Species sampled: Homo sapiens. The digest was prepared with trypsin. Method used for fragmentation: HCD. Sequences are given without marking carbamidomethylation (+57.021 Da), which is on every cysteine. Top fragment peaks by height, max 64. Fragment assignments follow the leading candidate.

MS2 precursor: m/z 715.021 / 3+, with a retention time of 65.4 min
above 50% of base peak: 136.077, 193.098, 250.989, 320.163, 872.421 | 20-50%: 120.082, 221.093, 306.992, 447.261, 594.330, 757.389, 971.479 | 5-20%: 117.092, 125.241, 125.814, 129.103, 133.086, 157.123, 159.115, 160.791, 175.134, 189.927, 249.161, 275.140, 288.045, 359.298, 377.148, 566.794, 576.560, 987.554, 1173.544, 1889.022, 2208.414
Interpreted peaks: {"447.26": "y4", "594.33": "y5", "757.39": "y6", "872.42": "y7", "971.48": "y8", "1173.54": "y10", "221.09": "b2", "320.16": "b3", "129.10": "y1-H2O", "193.10": "a2", "377.15": "internal-GGFD", "120.08": "imm(F)", "136.08": "imm(Y)"}
First choice: GYVYIIGGFDSVDYFNSVK
Reliability: fairly high, 90%
Alternatives: -
Molecular formula: C102H143N21O30
Explained intensity: 57%
Source protein: Kelch-like protein 10 (KLHL10, Q6JEL2)
Species: Homo sapiens
Neutral mass: 2142.041 Da
Order taken from the database: G1-Y2, Y4-F9, D10-S11, N16-K19